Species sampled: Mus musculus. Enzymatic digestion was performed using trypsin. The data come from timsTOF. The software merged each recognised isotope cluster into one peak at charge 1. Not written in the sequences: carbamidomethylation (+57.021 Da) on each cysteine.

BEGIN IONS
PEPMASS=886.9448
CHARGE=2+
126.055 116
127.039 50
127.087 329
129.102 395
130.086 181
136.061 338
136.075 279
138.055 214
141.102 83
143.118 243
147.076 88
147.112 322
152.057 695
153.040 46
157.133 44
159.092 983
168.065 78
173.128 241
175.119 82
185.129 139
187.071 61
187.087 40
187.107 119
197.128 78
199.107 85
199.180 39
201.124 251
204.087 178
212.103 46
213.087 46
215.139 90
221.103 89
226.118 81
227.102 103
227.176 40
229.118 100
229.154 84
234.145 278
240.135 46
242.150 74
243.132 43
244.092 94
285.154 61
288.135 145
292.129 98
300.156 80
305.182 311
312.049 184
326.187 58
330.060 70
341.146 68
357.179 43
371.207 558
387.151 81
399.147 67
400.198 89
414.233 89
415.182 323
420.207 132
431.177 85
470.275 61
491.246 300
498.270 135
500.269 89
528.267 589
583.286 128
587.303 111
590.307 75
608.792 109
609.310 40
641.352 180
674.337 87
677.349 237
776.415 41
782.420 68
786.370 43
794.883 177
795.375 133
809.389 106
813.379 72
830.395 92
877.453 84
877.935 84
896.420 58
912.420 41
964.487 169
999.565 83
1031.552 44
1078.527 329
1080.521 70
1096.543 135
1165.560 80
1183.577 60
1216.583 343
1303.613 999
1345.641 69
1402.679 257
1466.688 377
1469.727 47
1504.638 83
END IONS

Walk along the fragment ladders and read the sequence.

The precursor at m/z 886.9448 with charge 2+ has a neutral mass of 1771.875 Da.

From the C-terminus, the y series, with water plus one proton (19.018) as its origin:
y1 147.112: +128.094 = K
y2 234.145: +87.033 = S
y3 305.182: +71.037 = A
y4 420.207: +115.025 = D
y5 491.246: +71.039 = A
y6 590.307: +99.061 = V
y7 677.349: +87.042 = S
y8 776.415: +99.066 = V
y9 877.453: +101.038 = T
y10 964.487: +87.034 = S
y12 1216.583: +252.096 = possibly D + H
y13 1303.613: +87.030 = S
y14 1402.679: +99.066 = V
Mass difference, last y ion to MH+: 370.20 = residues left unassigned

In the b series, reading runs from the N-terminus and begins at a proton (1.007):
b2 185.129: +184.122 = possibly A + L/I
b3 371.207: +186.078 = W
b4 470.275: +99.068 = V
b ion 809.389: +339.114 = residues left unassigned
b ion 896.420: +87.031 = S
b ion 1096.543: +200.123 = possibly L/I + S, or T + V
b ion 1183.577: +87.034 = S

These singly charged ions give only part of the sequence: (184.122 Da)WVS(252.096 Da)STVSVADASK.

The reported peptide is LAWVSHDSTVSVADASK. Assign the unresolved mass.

184.122: LA, 184.121 by calculation
252.096: HD, 252.086 by calculation
The whole peptide comes to 1771.874 Da, against 1771.875 measured.

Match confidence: 99%
Peak assignments:
129.102	y1-H2O
130.086	y1-NH3
147.112	y1
157.133	a2
159.092	imm. W
173.128	int(TV-CO)
185.129	b2
187.071	int(AD)
187.107	int(VS)
201.124	int(TV)
234.145	y2
305.182	y3
357.179	int(VADA)
371.207	b3
420.207	y4
470.275	b4
491.246	y5
583.286	b11-H2O^2
590.307	y6
608.792	y12^2
677.349	y7
776.415	y8
786.370	y15-NH3^2
794.883	y15^2
809.389	b7
830.395	y16^2
877.453	y9
877.935	precursor-H2O^2
896.420	b8
964.487	y10
1078.527	b10-H2O
1096.543	b10
1165.560	b11-H2O
1183.577	b11
1216.583	y12
1303.613	y13
1402.679	y14